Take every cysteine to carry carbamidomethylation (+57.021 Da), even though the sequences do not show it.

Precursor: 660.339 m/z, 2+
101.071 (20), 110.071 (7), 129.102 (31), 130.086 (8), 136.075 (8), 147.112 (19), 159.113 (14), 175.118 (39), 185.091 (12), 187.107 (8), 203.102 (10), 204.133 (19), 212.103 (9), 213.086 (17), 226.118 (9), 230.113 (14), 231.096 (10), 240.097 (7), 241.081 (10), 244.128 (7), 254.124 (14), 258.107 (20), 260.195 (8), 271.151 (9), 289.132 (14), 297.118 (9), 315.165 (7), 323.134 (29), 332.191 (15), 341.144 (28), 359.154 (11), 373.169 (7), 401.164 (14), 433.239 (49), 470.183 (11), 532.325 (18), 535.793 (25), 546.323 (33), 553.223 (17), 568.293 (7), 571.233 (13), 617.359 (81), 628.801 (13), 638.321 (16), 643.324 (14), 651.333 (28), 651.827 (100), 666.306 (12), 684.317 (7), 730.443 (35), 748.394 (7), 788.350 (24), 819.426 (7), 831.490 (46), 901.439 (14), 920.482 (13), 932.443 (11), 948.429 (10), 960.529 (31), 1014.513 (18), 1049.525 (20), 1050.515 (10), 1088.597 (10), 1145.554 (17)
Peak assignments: 147.11 (y1), 204.13 (y2), 332.19 (y3), 433.24 (y4), 546.32 (y5), 617.36 (y6), 730.44 (y7), 831.49 (y8), 960.53 (y9), 1088.60 (y10), 231.10 (b2), 359.15 (b3), 129.10 (y1-H2O), 130.09 (y1-NH3), 187.11 (y2-NH3), 315.17 (y3-NH3), 535.79 (y10-H2O^2), 213.09 (b2-H2O), 341.14 (b3-H2O), 470.18 (b4-H2O), 571.23 (b5-H2O), 684.32 (b6-H2O), 203.10 (a2), 651.33 (precursor-NH3^2), 212.10 (int(TQ-H2O)), 230.11 (int(TQ)), 240.10 (int(QE-H2O)), 258.11 (int(QE)), 101.07 (immonium Q)
Interpretation: ETQETLALTQGK picked at isotope +1 - high, 90%
Modified residues: none | Elemental formula: C55H95N15O22 | Theoretical neutral mass: 1317.6776 Da | Organism: Homo sapiens | Order not fixed by the main ion series: E1-T2

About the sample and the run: The sample was prepared from Homo sapiens. The sample was digested using trypsin. Fragmentation mode: HCD.